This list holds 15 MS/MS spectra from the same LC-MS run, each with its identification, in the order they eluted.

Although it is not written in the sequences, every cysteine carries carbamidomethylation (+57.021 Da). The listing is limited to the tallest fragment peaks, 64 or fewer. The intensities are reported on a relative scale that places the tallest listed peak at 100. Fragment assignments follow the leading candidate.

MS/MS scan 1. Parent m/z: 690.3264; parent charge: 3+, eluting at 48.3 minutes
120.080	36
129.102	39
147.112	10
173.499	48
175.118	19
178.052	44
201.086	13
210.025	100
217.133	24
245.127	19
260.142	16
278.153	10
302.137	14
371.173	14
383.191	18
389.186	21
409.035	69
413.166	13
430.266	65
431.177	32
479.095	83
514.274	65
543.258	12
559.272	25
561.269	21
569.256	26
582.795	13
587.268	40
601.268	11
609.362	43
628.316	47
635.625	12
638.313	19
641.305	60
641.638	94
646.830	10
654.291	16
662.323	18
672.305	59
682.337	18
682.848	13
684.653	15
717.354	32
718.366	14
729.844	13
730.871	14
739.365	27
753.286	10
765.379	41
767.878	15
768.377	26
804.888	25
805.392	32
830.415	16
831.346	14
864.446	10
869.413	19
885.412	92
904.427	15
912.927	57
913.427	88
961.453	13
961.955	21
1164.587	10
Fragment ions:
m/z 175.118: y1 +R
m/z 514.274: y5
m/z 628.316: y6 +N
m/z 765.379: y7 +H
m/z 383.191: y7 2+
m/z 864.446: y8 +V
m/z 1164.587: y11 +GDK
m/z 582.795: y11 2+
m/z 646.830: y12 2+ +Q
m/z 682.337: y13 2+ +A
m/z 739.365: y14 2+ +N
m/z 804.888: y15 2+ +M
m/z 869.413: y16 2+ +E
m/z 912.927: y17 2+ +S
m/z 961.453: y18 2+ +P
m/z 641.305: y18 3+
m/z 245.127: b2 +FP
m/z 638.313: y12-NH3 2+
m/z 904.427: y17-NH3 2+
m/z 217.133: a2
m/z 684.653: p-NH3 3+
m/z 120.080: Imm-F
m/z 641.638: y18 3+ M+1
m/z 805.392: y15 2+ M+1
m/z 913.427: y17 2+ M+1
m/z 961.955: y18 2+ M+1
Best hit: FPSEMNAQGDKVHNPAGNR
Conf.: almost certain, 99%
Molecular formula: C86H133N29O29S; Monoisotopic mass: 2067.9545 Da; Bond coverage: 13 of 18; Source protein: Testin (Tes, Q921W7); Residues: 194-212; Protein's organism: Mus musculus

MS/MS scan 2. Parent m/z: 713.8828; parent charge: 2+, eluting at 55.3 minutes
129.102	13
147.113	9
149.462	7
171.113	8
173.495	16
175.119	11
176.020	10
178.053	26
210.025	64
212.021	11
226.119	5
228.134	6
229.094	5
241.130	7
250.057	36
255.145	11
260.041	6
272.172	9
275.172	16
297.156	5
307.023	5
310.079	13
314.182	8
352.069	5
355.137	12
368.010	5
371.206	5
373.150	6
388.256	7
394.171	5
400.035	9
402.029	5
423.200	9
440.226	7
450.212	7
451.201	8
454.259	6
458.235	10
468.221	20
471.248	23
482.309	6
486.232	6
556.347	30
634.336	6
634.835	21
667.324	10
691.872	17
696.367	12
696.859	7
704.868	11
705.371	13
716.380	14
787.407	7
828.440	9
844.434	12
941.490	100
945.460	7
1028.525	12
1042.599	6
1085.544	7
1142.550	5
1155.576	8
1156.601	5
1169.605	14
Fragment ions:
m/z 175.119: y1 +R
m/z 272.172: y2 +P
m/z 482.309: y4 +PL
m/z 371.206: y6 2+ +VC
m/z 828.440: y7 +S
m/z 1169.605: y11
m/z 945.460: b9
m/z 255.145: y2-NH3
m/z 241.130: b2-NH3
m/z 704.868: p-H2O 2+
m/z 705.371: p-NH3 2+
Best hit: TRGGQVSVCPLPR
Conf.: highly likely, 90%
Molecular formula: C59H103N21O18S; Monoisotopic mass: 1425.7511 Da; Bond coverage: 6 of 12

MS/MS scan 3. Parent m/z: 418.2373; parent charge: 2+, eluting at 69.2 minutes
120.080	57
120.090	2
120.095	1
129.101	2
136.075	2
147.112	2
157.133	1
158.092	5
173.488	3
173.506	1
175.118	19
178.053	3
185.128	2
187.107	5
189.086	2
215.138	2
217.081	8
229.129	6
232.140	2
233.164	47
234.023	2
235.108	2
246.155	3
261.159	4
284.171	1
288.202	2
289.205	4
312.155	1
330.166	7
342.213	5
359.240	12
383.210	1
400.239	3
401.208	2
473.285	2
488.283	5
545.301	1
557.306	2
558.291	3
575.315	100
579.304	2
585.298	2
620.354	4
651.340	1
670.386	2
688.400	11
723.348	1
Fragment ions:
m/z 175.118: y1 +R
m/z 246.155: y2 +A
m/z 359.240: y3 +L
m/z 488.283: y4 +E
m/z 575.315: y5 +S
m/z 688.400: y6 +I
m/z 261.159: b2 +FI
m/z 158.092: y1-NH3
m/z 229.129: y2-NH3
m/z 342.213: y3-NH3
m/z 557.306: y5-H2O
m/z 558.291: y5-NH3
m/z 670.386: y6-H2O
m/z 233.164: a2
m/z 157.133: int(LA-CO)
m/z 185.128: int(LA)
m/z 189.086: int(SE-CO)
m/z 217.081: int(SE)
m/z 312.155: int(ISE-H2O)
m/z 330.166: int(ISE)
m/z 120.080: Imm-F
Best hit: FISELAR
Conf.: highly likely, 90%
Molecular formula: C38H62N10O11; Monoisotopic mass: 834.4600 Da; Bond coverage: 6 of 6

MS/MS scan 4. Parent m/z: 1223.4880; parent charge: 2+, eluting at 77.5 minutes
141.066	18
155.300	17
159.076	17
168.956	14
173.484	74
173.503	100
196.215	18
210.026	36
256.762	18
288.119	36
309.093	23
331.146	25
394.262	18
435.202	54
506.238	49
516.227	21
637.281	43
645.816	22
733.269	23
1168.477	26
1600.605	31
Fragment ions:
m/z 435.202: y3 +CQK
m/z 506.238: y4 +A
m/z 637.281: y5 +M
m/z 1168.477: y10
m/z 1600.605: y14
m/z 159.076: b2 +GT
m/z 288.119: b3 +E
m/z 516.227: b5 +LD
m/z 733.269: b7 +CG
m/z 141.066: b2-H2O
Best hit: GTELDCGIETDSGTDEEMACQK
Conf.: highly likely, 90%
Molecular formula: C94H152N26O44S3; Monoisotopic mass: 2444.9618 Da; Bond coverage: 9 of 21; Source protein: Caspase-3 (Casp3, P70677); Residues: 165-186; Protein's organism: Mus musculus

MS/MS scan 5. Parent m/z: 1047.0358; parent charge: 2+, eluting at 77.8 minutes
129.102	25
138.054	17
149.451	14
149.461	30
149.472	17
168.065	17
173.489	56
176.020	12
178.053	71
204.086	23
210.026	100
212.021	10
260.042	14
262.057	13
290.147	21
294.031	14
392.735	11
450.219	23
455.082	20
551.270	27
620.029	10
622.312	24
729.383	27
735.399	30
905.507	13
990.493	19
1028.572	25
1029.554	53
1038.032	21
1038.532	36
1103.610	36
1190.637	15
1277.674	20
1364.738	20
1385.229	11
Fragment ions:
m/z 450.219: y4
m/z 551.270: y5 +T
m/z 622.312: y6 +A
m/z 735.399: y7 +L
m/z 905.507: y9 +GI
m/z 1103.610: y11 +PT
m/z 1190.637: y12 +S
m/z 1277.674: y13 +S
m/z 729.383: b7
m/z 990.493: b10 +SSS
m/z 1038.032: p-H2O 2+
m/z 1038.532: p-NH3 2+
Best hit: KLTAEADSSSPTGILATSESK
Conf.: highly likely, 90%
Molecular formula: C87H149N23O36; Monoisotopic mass: 2092.0536 Da; Bond coverage: 9 of 20; Source protein: Shootin-1 (Shtn1, Q8K2Q9); Residues: 485-505; Protein's organism: Mus musculus

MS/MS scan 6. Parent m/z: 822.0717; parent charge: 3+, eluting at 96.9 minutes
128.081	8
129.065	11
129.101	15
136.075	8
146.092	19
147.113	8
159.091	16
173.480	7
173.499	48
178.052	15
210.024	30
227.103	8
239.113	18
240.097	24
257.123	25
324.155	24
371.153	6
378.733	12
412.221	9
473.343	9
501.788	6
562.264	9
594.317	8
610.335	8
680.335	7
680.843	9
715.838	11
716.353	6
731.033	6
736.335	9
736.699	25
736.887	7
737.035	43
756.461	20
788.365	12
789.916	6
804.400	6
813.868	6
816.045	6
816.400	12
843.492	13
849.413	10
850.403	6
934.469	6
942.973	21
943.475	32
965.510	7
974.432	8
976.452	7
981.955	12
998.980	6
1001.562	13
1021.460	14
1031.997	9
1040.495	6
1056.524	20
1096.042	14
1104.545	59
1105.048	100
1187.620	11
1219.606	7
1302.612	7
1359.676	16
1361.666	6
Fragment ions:
m/z 147.113: y1 +K
m/z 473.343: y4 +KVV
m/z 756.461: y7 +PAD
m/z 378.733: y7 2+
m/z 843.492: y8 +S
m/z 1001.562: y10 +GT
m/z 1187.620: y12 +GE
m/z 594.317: y12 2+
m/z 1359.676: y14 +GD
m/z 680.335: y14 2+
m/z 736.887: y15 2+ +I
m/z 942.973: y18 2+ +PEW
m/z 1104.545: y21 2+ +PPE
m/z 736.699: y21 3+
m/z 257.123: b2 +QQ
m/z 129.101: y1-H2O
m/z 934.469: y18-NH3 2+
m/z 998.980: y19-NH3 2+
m/z 1096.042: y21-NH3 2+
m/z 239.113: b2-H2O
m/z 240.097: b2-NH3
m/z 562.264: b5-H2O
m/z 788.365: b7-H2O
m/z 974.432: b8-H2O
m/z 816.400: p-NH3 3+
m/z 324.155: int(PPE)
m/z 371.153: int(SPAD)
m/z 412.221: int(PADK)
m/z 159.091: Imm-W
m/z 737.035: y21 3+ M+1
m/z 943.475: y18 2+ M+1
m/z 1105.048: y21 2+ M+1
Best hit: QQPPEPEWIGDGEGTSPADKVVK
Conf.: highly likely, 90%
Molecular formula: C108H166N28O38; Monoisotopic mass: 2463.1918 Da; Bond coverage: 10 of 22; Source protein: ATP-binding cassette sub-family F member 1 (Abcf1, Q6P542); Residues: 7-29; Protein's organism: Mus musculus

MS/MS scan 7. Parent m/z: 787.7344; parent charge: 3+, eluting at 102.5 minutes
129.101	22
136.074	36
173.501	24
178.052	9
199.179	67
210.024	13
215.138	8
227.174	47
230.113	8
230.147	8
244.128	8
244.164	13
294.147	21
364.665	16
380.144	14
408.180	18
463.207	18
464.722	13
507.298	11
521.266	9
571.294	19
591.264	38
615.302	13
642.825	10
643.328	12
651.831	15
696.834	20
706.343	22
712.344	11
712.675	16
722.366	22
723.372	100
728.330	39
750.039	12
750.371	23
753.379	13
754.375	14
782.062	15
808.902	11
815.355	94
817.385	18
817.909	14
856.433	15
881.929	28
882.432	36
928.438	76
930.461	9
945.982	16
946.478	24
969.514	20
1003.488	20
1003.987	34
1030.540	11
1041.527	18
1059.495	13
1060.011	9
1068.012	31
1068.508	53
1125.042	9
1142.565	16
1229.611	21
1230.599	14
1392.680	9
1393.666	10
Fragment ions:
m/z 463.207: y3 +CQR
m/z 591.264: y4 +Q
m/z 728.330: y5 +H
m/z 364.665: y5 2+
m/z 815.355: y6 +S
m/z 408.180: y6 2+
m/z 928.438: y7 +L
m/z 464.722: y7 2+
m/z 1041.527: y8 +I
m/z 521.266: y8 2+
m/z 1142.565: y9 +T
m/z 1229.611: y10 +S
m/z 615.302: y10 2+
m/z 1392.680: y11 +Y
m/z 696.834: y11 2+
m/z 753.379: y12 2+ +L
m/z 881.929: y14 2+ +EQ
m/z 945.982: y15 2+ +K
m/z 1003.488: y16 2+ +D
m/z 1068.012: y17 2+ +E
m/z 712.344: y17 3+
m/z 750.039: y18 3+ +L
m/z 227.174: b2 +LL
m/z 856.433: b7
m/z 969.514: b8 +L
m/z 808.902: y13-NH3 2+
m/z 1059.495: y17-NH3 2+
m/z 651.831: b11-H2O 2+
m/z 199.179: a2
m/z 782.062: p-NH3 3+
m/z 215.138: int(TI)
m/z 244.128: int(DK)
m/z 136.074: Imm-Y
m/z 712.675: y17 3+ M+1
m/z 750.371: y18 3+ M+1
m/z 882.432: y14 2+ M+1
m/z 946.478: y15 2+ M+1
m/z 1003.987: y16 2+ M+1
m/z 1068.508: y17 2+ M+1
Best hit: LLEDKEQLYSTILSHQCQR
Conf.: almost certain, 99%
Molecular formula: C101H165N29O34S; Monoisotopic mass: 2360.1794 Da; Bond coverage: 15 of 18

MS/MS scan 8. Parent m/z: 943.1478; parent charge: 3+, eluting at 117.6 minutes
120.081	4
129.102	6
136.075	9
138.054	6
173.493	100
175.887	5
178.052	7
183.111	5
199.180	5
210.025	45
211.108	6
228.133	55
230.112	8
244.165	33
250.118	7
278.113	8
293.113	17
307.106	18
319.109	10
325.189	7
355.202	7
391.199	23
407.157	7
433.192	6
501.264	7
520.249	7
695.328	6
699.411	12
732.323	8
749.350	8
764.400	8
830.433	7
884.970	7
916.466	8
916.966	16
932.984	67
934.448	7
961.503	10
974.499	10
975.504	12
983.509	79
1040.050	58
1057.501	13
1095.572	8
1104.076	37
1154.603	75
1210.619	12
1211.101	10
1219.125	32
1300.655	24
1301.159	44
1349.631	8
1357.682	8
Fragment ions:
m/z 244.165: y2 +PK
m/z 501.264: y4 +QE
m/z 974.499: y8
m/z 932.984: y16 2+
m/z 983.509: y17 2+ +T
m/z 1040.050: y18 2+ +I
m/z 1104.076: y19 2+ +Q
m/z 1154.603: y20 2+ +T
m/z 1219.125: y21 2+ +E
m/z 1300.655: y22 2+ +Y
m/z 1357.682: y23 2+ +N
m/z 228.133: b2 +IN
m/z 391.199: b3 +Y
m/z 749.350: b6 +ETQ
m/z 129.102: y1-H2O
m/z 355.202: y3-H2O
m/z 1095.572: y19-NH3 2+
m/z 1210.619: y21-NH3 2+
m/z 211.108: b2-NH3
m/z 732.323: b6-NH3
m/z 230.112: int(TQ)
m/z 250.118: int(NY-CO)
m/z 278.113: int(NY)
m/z 293.113: int(YE)
m/z 407.157: int(NYE)
m/z 136.075: Imm-Y
m/z 975.504: y8 M+1
m/z 1301.159: y22 2+ M+1
Best hit: INYETQITPRPQPESVSCILQEPK
Conf.: highly likely, 90%
Molecular formula: C123H199N33O41S; Monoisotopic mass: 2826.4222 Da; Bond coverage: 11 of 23; Source protein: Inhibitor of nuclear factor kappa-B kinase subunit beta (Ikbkb, Q5D0E0); Residues: 395-418; Protein's organism: Mus musculus

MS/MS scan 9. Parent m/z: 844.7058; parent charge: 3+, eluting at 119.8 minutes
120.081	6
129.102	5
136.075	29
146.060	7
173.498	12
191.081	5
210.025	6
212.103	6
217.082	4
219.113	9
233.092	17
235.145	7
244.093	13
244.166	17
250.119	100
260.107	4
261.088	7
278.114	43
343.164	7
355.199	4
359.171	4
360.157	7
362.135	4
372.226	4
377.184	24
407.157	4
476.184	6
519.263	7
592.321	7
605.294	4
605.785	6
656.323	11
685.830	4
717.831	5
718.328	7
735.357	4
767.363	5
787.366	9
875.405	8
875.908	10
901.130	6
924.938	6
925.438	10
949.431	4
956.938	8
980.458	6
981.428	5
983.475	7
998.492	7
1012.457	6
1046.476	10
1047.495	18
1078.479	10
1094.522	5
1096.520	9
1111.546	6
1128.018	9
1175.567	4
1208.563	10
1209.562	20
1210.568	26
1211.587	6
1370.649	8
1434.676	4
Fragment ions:
m/z 244.166: y2 +PK
m/z 372.226: y3 +Q
m/z 519.263: y4 +M[Oxidation]
m/z 656.323: y5 +H
m/z 787.366: y6 +M
m/z 1047.495: y8 +M[Oxidation]L
m/z 1175.567: y9 +Q
m/z 1434.676: y11 +CV
m/z 717.831: y11 2+
m/z 767.363: y12 2+ +V
m/z 875.405: y14 2+ +SE
m/z 956.938: y15 2+ +Y
m/z 1078.479: y17 2+ +DQ
m/z 1128.018: y18 2+ +V
m/z 1209.562: y19 2+ +Y
m/z 278.114: b2 +NY
m/z 377.184: b3 +V
m/z 129.102: y1-H2O
m/z 355.199: y3-NH3
m/z 592.321: y5-CH4SO
m/z 1111.546: y9-CH4SO
m/z 1370.649: y11-CH4SO
m/z 685.830: y11-CH4SO 2+
m/z 924.938: y15-CH4SO 2+
m/z 1012.457: y16-NH3 2+
m/z 1046.476: y17-CH4SO 2+
m/z 260.107: b2-H2O
m/z 261.088: b2-NH3
m/z 359.171: b3-H2O
m/z 360.157: b3-NH3
m/z 250.119: a2
m/z 217.082: int(SE)
m/z 244.093: int(DQ)
m/z 343.164: int(VDQ)
m/z 407.157: int(DQY)
m/z 476.184: int(SEVC)
m/z 136.075: Imm-Y
m/z 718.328: y11 2+ M+1
m/z 875.908: y14 2+ M+1
m/z 925.438: y15-CH4SO 2+ M+1
Best hit: NYVDQYSEVCVQM[Oxidation]LMHM[Oxidation]QPK
Conf.: highly likely, 95%
Molecular formula: C107H166N28O35S4; Monoisotopic mass: 2531.0953 Da; Bond coverage: 14 of 19; Source protein: Prosaposin (Psap, Q8BFQ1); Residues: 242-261; Protein's organism: Mus musculus

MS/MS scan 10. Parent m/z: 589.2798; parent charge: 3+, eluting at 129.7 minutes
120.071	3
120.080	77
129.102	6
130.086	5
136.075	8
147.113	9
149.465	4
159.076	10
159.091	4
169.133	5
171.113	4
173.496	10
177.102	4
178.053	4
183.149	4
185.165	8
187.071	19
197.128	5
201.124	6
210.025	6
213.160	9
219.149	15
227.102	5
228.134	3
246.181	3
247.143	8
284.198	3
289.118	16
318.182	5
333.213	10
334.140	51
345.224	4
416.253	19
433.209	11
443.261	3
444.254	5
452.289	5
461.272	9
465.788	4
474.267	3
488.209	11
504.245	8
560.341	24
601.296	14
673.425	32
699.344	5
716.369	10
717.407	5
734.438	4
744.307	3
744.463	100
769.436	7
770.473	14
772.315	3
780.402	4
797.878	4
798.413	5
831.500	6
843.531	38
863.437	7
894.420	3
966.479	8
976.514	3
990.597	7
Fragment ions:
m/z 345.224: y3 +VAR
m/z 474.267: y4 +E
m/z 716.369: y6 +QN
m/z 863.437: y7 +F
m/z 976.514: y8 +I
m/z 699.344: y6-NH3
m/z 120.080: Imm-F
Best hit: DDTESLEIFQNEVAR
Conf.: highly likely, 90%
Molecular formula: C74H116N20O30; Monoisotopic mass: 1764.8166 Da; Bond coverage: 5 of 14; Source protein: Endoplasmic reticulum resident protein 44 (Erp44, Q9D1Q6); Residues: 271-285; Protein's organism: Mus musculus
Probably mixed in: DAFVAIVQSVK [z=2] - y1 147.113, b2 187.071, y2 246.181, y3 333.213, b3 334.140, b4 433.209, y4 461.272, b5 504.245, y5 560.341, y6 673.425, y7 744.463, y8 843.531, y9 990.597

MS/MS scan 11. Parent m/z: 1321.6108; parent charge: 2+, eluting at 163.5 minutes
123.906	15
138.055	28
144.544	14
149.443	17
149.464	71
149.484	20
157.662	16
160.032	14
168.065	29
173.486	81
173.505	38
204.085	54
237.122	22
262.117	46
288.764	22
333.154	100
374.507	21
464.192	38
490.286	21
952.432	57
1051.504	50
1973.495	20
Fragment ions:
m/z 490.286: y4
m/z 952.432: y8
m/z 1051.504: y9 +V
m/z 262.117: b2 +NF
m/z 333.154: b3 +A
m/z 464.192: b4 +M
Best hit: NFAMIGLGCGEGGEVVVTDMDTIEK
Conf.: highly likely, 90%
Molecular formula: C111H180N28O40S3; Monoisotopic mass: 2641.2074 Da; Bond coverage: 6 of 24; Source protein: Ubiquitin-like modifier-activating enzyme 1 (Uba1, Q02053); Residues: 486-510; Protein's organism: Mus musculus

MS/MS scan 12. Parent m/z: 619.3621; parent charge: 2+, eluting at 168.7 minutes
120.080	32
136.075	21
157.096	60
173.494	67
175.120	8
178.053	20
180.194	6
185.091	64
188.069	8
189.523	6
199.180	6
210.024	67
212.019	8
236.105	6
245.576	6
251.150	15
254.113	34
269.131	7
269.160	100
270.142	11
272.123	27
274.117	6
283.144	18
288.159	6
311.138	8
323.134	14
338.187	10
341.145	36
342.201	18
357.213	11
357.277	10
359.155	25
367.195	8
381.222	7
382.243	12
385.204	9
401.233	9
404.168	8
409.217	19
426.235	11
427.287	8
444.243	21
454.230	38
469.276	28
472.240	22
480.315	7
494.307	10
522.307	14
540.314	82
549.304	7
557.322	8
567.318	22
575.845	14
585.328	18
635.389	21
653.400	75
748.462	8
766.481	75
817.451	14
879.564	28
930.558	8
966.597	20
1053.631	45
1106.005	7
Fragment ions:
m/z 269.160: y2 +HL
m/z 382.243: y3 +L
m/z 469.276: y4 +S
m/z 540.314: y5 +A
m/z 653.400: y6 +I
m/z 766.481: y7 +L
m/z 879.564: y8 +L
m/z 966.597: y9 +S
m/z 1053.631: y10 +S
m/z 575.845: y11 2+ +P
m/z 185.091: b2 +SP
m/z 272.123: b3 +S
m/z 359.155: b4 +S
m/z 472.240: b5 +L
m/z 585.328: b6 +L
m/z 251.150: y2-H2O
m/z 522.307: y5-H2O
m/z 635.389: y6-H2O
m/z 748.462: y7-H2O
m/z 254.113: b3-H2O
m/z 341.145: b4-H2O
m/z 454.230: b5-H2O
m/z 567.318: b6-H2O
m/z 157.096: a2
m/z 444.243: a5
m/z 385.204: int(PSSL)
m/z 409.217: int(ASLH)
Best hit: SPSSLLIASLHL
Conf.: almost certain, 99%
Molecular formula: C56H96N14O17; Monoisotopic mass: 1236.7078 Da; Bond coverage: 10 of 11; Source protein: Protein FAM91A1 (Fam91a1, Q3UVG3); Residues: 826-837; Protein's organism: Mus musculus

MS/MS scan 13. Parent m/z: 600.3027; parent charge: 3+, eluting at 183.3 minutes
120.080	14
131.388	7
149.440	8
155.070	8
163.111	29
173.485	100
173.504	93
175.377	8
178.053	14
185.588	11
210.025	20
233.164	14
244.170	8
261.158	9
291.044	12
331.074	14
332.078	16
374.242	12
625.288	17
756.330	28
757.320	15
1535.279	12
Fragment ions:
m/z 625.288: y5
m/z 756.330: y6 +M
m/z 261.158: b2 +FL
m/z 374.242: b3 +I
m/z 233.164: a2
m/z 120.080: Imm-F
Best hit: FLILGDVDGLMDEFSK
Conf.: highly likely, 90%
Molecular formula: C82H127N17O26S; Monoisotopic mass: 1797.8859 Da; Bond coverage: 4 of 15; Source protein: Nuclear pore complex protein Nup107 (Nup107, Q8BH74); Residues: 519-534; Protein's organism: Mus musculus

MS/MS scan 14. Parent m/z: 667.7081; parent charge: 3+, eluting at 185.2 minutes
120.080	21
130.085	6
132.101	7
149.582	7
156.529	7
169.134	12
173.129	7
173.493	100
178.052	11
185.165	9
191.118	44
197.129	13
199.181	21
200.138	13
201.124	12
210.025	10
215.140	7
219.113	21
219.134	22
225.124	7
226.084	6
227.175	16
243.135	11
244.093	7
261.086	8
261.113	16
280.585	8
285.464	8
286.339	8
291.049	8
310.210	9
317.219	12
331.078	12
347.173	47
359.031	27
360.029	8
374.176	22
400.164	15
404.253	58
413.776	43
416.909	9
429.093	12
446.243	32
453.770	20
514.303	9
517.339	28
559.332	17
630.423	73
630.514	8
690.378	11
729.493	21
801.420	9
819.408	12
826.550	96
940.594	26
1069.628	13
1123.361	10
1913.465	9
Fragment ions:
m/z 317.219: y3 +LGK
m/z 404.253: y4 +S
m/z 517.339: y5 +I
m/z 630.423: y6 +L
m/z 729.493: y7 +V
m/z 826.550: y8 +P
m/z 413.776: y8 2+
m/z 940.594: y9 +N
m/z 1069.628: y10 +E
m/z 219.113: b2 +AF
m/z 347.173: b3 +Q
m/z 446.243: b4 +V
m/z 559.332: b5 +L
m/z 690.378: b6 +M
m/z 819.408: b7 +E
m/z 130.085: y1-NH3
m/z 191.118: a2
m/z 169.134: int(PV-CO)
m/z 173.129: int(IS-CO)
m/z 197.129: int(PV)
m/z 199.181: int(LI-CO)
m/z 201.124: int(IS)
m/z 215.140: int(EL-CO)
m/z 225.124: int(EL-H2O)
m/z 226.084: int(EN-H2O)
m/z 227.175: int(LI)
m/z 243.135: int(EL)
m/z 244.093: int(EN)
m/z 374.176: int(LME)
m/z 120.080: Imm-F
Best hit: AFQVLMELENPVLISLGK
Conf.: almost certain, 99%
Molecular formula: C92H153N21O26S; Monoisotopic mass: 2000.1016 Da; Bond coverage: 14 of 17; Source protein: Phospholysine phosphohistidine inorganic pyrophosphate phosphatase (Lhpp, Q9D7I5); Residues: 138-155; Protein's organism: Mus musculus

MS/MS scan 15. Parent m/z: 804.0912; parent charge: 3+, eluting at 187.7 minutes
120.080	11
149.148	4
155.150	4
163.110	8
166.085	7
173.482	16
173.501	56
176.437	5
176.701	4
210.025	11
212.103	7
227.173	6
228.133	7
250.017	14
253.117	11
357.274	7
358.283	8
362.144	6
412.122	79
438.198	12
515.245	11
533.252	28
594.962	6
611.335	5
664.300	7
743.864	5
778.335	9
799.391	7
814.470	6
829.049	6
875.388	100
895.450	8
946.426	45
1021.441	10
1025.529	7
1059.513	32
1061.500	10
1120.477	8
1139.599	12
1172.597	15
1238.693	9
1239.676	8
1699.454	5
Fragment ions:
m/z 533.252: y4
m/z 664.300: y5 +M
m/z 778.335: y6 +N
m/z 875.388: y7 +P
m/z 438.198: y7 2+
m/z 946.426: y8 +A
m/z 1059.513: y9 +I
m/z 1172.597: y10 +L
m/z 515.245: b5
m/z 799.391: b8 +GNI
m/z 1139.599: b11 +LLN
m/z 1238.693: b12 +V
m/z 895.450: b9-NH3
m/z 212.103: int(PN)
m/z 228.133: int(NL)
Best hit: ADTNLGNILLNVLIAPNMPCTR
Conf.: highly likely, 90%
Molecular formula: C103H176N30O32S2; Monoisotopic mass: 2409.2508 Da; Bond coverage: 10 of 21; Source protein: Nuclear pore complex protein Nup50 (Nup50, Q9JIH2); Residues: 395-416; Protein's organism: Mus musculus

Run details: Biological source: Mus musculus. The protease here was trypsin. MS instrument: Orbitrap Fusion Lumos | fragmentation: HCD.